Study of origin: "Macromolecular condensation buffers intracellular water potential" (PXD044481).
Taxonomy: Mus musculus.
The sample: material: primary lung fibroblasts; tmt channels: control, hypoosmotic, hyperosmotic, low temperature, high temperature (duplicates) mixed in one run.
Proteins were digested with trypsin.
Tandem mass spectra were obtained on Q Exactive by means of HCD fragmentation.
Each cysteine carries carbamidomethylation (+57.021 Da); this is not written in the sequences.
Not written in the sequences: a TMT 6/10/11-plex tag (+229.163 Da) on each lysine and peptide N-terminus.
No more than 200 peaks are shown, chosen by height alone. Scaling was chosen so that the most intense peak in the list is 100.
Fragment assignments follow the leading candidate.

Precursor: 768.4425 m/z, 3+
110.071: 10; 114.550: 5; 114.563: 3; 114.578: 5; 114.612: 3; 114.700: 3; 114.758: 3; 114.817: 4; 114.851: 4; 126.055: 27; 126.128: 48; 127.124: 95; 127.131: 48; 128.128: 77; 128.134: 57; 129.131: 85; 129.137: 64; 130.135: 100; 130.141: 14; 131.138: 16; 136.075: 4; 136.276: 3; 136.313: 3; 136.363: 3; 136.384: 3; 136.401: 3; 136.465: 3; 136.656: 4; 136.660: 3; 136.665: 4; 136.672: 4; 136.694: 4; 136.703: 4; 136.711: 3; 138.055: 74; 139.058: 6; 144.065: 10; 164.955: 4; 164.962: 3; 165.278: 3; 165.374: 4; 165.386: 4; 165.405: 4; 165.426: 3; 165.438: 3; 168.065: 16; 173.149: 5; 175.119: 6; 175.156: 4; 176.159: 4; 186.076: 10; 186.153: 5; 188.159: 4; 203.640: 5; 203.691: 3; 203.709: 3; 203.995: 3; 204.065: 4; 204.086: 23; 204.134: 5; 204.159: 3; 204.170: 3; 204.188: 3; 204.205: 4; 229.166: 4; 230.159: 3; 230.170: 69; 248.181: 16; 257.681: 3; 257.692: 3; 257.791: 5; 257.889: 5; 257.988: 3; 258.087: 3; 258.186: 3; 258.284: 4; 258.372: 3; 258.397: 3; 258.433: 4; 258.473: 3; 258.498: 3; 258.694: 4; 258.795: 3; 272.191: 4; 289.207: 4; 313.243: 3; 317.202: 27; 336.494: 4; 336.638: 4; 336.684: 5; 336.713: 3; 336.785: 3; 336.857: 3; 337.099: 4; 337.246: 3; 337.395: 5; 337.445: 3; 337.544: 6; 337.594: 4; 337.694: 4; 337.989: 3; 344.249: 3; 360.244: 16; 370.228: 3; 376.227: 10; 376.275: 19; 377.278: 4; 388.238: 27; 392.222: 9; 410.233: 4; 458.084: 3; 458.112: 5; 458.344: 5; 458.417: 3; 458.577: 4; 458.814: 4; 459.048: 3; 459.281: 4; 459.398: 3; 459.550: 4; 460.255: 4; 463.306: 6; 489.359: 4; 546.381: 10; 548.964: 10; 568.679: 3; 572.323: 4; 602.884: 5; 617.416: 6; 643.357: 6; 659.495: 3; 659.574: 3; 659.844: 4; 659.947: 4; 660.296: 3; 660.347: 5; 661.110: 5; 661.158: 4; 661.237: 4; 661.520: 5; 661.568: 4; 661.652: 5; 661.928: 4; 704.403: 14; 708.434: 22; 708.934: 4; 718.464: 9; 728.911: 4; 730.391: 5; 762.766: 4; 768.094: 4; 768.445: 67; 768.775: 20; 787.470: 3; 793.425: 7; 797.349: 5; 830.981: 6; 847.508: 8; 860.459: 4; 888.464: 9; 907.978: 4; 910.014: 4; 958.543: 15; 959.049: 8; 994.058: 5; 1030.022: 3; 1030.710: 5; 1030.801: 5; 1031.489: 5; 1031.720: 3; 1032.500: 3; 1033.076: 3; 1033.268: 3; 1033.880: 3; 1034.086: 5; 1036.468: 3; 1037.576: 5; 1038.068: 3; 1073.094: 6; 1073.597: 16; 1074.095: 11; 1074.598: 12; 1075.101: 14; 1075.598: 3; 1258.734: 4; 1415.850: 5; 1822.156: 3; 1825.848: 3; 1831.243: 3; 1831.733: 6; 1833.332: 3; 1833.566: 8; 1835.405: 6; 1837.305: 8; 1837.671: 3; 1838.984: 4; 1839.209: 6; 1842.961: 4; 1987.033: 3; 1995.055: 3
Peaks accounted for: 126.128 [reporter ion], 127.124 [reporter ion], 127.131 [reporter ion], 128.128 [reporter ion], 128.134 [reporter ion], 129.131 [reporter ion], 129.137 [reporter ion], 130.135 [reporter ion], 130.141 [reporter ion], 131.138 [reporter ion], 230.170 [cleaved tag], 289.207 [a1], 317.202 [b1], 360.244 [a2], 370.228 [b2-18], 376.275 [y1], 377.278 [y1 13C], 388.238 [b2], 489.359 [y2], 546.381 [y3], 572.323 [b4], 602.884 [y7^2], 617.416 [y4], 643.357 [b5], 708.434 [y9^2], 708.934 [y9^2 13C], 718.464 [y5], 728.911 [b11^2], 730.391 [b6], 762.766 [p-17^3], 768.445 [p^3], 768.775 [p^3 13C], 787.470 [y11^2], 793.425 [b12^2], 830.981 [y12^2], 847.508 [y6], 860.459 [a8], 888.464 [b8], 907.978 [b15^2], 910.014 [y14^2], 958.543 [y15^2], 959.049 [y15^2 13C], 994.058 [y16^2], 1415.850 [y9]
Best candidate: SAPSASGTPNKETAGLK [very strong, 99%]
Calculated mass: 2302.3101 Da
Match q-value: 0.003
Protein: Caldesmon 1 (Cald1, E9QA15)
Position in protein: 698-714
Protein's organism: Mus musculus
Order not shown by the fragments: G7-T8, P9-N10